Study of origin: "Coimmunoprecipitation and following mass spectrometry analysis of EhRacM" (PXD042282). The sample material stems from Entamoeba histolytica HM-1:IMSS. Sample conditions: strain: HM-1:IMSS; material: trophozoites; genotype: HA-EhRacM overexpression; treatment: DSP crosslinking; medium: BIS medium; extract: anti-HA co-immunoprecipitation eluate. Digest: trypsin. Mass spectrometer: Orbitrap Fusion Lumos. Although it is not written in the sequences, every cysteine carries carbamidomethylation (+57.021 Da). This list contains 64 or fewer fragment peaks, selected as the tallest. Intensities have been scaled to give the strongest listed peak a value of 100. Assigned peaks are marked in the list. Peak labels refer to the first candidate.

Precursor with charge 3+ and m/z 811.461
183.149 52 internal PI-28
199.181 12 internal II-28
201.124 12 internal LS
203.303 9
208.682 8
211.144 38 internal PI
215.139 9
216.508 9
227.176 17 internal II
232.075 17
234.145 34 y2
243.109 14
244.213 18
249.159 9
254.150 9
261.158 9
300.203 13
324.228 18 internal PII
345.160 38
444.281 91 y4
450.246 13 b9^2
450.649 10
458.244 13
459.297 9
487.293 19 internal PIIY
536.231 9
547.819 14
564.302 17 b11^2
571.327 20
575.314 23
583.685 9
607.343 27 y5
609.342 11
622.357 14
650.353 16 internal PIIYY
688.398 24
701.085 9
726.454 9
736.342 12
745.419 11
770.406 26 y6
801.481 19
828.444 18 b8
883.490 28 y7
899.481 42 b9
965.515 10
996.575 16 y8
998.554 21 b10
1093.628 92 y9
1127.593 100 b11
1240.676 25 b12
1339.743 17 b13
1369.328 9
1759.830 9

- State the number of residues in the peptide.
  A total of 22 residues.

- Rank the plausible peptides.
  KLSGLDVDAVELVPIIYYPISK, 99%

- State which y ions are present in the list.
  y2, y4, y5, y6, y7, y8 and y9.

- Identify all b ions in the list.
  b8, b9, b10, b11, b12 and b13.